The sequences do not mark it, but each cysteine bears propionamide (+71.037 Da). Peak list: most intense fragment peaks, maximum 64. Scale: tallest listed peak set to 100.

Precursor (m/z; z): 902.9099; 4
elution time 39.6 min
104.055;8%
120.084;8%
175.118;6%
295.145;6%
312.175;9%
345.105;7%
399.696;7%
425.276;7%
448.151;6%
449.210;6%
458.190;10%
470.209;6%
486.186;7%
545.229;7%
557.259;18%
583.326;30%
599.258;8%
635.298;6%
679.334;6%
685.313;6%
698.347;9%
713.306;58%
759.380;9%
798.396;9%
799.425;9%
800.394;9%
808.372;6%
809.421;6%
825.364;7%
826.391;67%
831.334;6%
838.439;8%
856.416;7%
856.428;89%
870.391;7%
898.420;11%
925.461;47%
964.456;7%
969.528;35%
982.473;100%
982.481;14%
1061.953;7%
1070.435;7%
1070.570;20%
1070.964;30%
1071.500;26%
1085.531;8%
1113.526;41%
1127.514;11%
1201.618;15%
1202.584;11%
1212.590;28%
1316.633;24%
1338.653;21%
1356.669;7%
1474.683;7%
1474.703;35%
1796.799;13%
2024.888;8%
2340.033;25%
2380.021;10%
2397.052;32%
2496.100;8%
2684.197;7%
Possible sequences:
- CSSHLNIVGMVGSIDNDFCGTDMTIGTDSALHR (confidence 0.99)
Monoisotopic mass: 3607.6164 Da
Cleavages seen: 21 of 32
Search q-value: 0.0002
Precursor neutral mass: 3607.610 Da
Fragment annotation: 104.06 is immonium M | 120.08 is immonium F | 175.12 is y_1 | 312.18 is y_2 | 345.11 is int(DND) | 448.15 is int(CGTD) | 458.19 is int(IDND) | 486.19 is b_4 | 557.26 is b_10^2 | 583.33 is y_5 | 599.26 is b_5 | 635.30 is b_12^2 | 685.31 is a_6 | 698.35 is y_6 | 713.31 is b_6 | 798.40 is a_7 | 808.37 is b_7-18 | 826.39 is b_7 | 856.43 is y_8 | 898.42 is y_16^2 | 925.46 is b_8 | 964.46 is b_9-18 | 969.53 is y_9 | 982.48 is b_9 | 1061.95 is y_19-17^2 | 1070.57 is y_10 | 1085.53 is a_10 | 1113.53 is b_10 | 1201.62 is y_11 | 1212.59 is b_11 | 1316.63 is y_12 | 1338.65 is b_13-18 | 1474.70 is y_14 | 1796.80 is b_17-17 | 2024.89 is y_18 | 2340.03 is y_21 | 2380.02 is y_22-17 | 2397.05 is y_22 | 2496.10 is y_23 | 2684.20 is y_25

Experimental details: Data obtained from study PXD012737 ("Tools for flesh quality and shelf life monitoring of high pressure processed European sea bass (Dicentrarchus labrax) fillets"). In terms of species, the sample is from Dicentrarchus labrax. The sample: run type: pooled QC. The peptides come from proteins digested with trypsin. Run on TripleTOF 5600.